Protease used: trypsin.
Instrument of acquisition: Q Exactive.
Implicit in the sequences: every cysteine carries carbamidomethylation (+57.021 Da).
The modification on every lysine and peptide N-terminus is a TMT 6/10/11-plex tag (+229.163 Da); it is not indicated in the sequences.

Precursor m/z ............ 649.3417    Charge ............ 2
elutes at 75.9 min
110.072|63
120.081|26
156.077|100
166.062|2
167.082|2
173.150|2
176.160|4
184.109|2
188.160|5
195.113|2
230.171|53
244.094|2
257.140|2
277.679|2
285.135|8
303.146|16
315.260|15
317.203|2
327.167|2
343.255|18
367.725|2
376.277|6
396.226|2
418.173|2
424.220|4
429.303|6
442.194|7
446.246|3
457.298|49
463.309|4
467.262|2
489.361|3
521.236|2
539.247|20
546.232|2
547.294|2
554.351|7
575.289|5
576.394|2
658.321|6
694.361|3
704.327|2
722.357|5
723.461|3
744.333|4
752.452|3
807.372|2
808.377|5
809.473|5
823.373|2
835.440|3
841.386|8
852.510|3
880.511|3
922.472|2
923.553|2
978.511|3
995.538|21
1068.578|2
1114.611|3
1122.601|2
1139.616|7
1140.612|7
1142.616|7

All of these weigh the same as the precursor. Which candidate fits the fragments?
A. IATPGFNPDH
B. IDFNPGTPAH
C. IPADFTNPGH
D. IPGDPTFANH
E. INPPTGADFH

Chosen: E (INPPTGADFH).

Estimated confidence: 99%
Marked peaks:
imm. H	110.072
imm. F	120.081
y1	156.077
int(PP)	195.113
cleaved tag	230.171
int(GAD)	244.094
y2-H2O	285.135
y2	303.146
a1	315.260
int(PTGA)	327.167
b1	343.255
y3	418.173
int(PPTGA)	424.220
a2	429.303
int(PTGAD)	442.194
b2	457.298
int(PPTGAD)	539.247
y5	546.232
b3	554.351
y7	744.333
b5	752.452
b6	809.473
y8-H2O	823.373
y8	841.386
a7	852.510
b7	880.511
b8-NH3	978.511
b8	995.538
a9	1114.611
b9	1142.616